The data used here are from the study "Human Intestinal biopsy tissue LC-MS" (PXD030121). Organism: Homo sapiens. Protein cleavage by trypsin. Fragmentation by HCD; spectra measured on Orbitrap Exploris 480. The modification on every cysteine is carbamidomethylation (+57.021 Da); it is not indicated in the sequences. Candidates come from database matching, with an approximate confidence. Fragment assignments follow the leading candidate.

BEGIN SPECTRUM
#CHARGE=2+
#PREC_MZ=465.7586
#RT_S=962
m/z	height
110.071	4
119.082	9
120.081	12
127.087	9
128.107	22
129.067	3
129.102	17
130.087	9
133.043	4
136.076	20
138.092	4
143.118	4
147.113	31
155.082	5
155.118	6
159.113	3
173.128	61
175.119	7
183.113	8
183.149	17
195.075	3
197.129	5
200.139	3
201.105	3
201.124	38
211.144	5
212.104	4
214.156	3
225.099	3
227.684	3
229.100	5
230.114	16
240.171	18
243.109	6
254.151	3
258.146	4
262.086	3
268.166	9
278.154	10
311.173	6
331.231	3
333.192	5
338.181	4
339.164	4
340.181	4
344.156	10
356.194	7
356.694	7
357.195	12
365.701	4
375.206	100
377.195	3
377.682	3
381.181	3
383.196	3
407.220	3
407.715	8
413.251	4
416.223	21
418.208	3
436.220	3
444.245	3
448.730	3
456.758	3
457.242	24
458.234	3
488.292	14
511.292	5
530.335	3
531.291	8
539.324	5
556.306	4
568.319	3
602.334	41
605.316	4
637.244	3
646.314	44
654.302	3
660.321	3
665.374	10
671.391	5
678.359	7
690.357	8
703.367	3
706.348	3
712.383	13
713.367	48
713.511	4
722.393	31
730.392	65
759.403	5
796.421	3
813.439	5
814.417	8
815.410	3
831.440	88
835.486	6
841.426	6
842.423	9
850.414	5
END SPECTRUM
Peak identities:
y1-H2O 129.102
y1-NH3 130.087
y1 147.113
a2 173.128
b2-H2O 183.113
LP-CO internal 183.149
PM-CO internal 201.105
b2 201.124
LP internal 211.144
TQ-H2O internal 212.104
PM internal 229.100
TQ internal 230.114
QN internal 243.109
y2 278.154
b3-H2O 311.173
TQN internal 344.156
QNL internal 356.194
y3-H2O 357.195
y6++ 365.701
y3 375.206
y7-H2O++ 407.220
y7-NH3++ 407.715
y7++ 416.223
p-NH3++ 457.242
y4 488.292
b5 556.306
y5 602.334
y6-NH3 713.367
y6 730.392
y7-NH3 814.417
y7 831.440
Sequence: VTQNLPMK
Certainty: confident, 99%
Mods: none
Elemental formula: C40H71N11O12S
Monoisotopic mass: 929.5004 Da
Precursor mass error: +2.4 ppm
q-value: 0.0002
Source protein: Heterogeneous nuclear ribonucleoprotein U-like protein 2 (HNRNPUL2, Q1KMD3)
Species: Homo sapiens
Order taken from the database: none